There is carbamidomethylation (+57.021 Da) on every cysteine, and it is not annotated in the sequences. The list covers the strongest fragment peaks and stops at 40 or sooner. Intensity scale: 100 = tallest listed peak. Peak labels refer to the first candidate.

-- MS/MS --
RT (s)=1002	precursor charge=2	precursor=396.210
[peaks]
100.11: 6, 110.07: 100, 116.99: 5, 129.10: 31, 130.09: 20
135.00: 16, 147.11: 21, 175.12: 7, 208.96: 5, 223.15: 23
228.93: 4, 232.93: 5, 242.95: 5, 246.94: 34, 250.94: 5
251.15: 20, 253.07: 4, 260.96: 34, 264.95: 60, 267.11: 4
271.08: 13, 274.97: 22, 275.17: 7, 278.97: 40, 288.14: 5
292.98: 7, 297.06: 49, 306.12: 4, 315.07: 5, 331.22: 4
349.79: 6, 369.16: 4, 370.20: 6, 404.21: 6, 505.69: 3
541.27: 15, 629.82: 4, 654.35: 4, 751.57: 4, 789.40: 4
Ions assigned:
ion	m/z
Imm-H	110.07
y1-H2O	129.10
y1-NH3	130.09
y1	147.11
a2	223.15
b2	251.15
y3	275.17
b3-H2O	370.20
y4	404.21
y5	541.27
y6	654.35
Sequence: HLHEGAK
Reliability: firm
Calculated monoisotopic mass: 790.4086 Da; Explained intensity: 41%; Cleavages seen: 5 of 6; Precursor neutral mass: 790.405 Da; Residues whose order the peaks leave open: G5-A6

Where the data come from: The study covers Mycobacterium tuberculosis and Homo sapiens. Experimental condition: extract: FASP tryptic digest. Protein digestion was performed with trypsin. MS/MS on Q Exactive, fragmentation by HCD.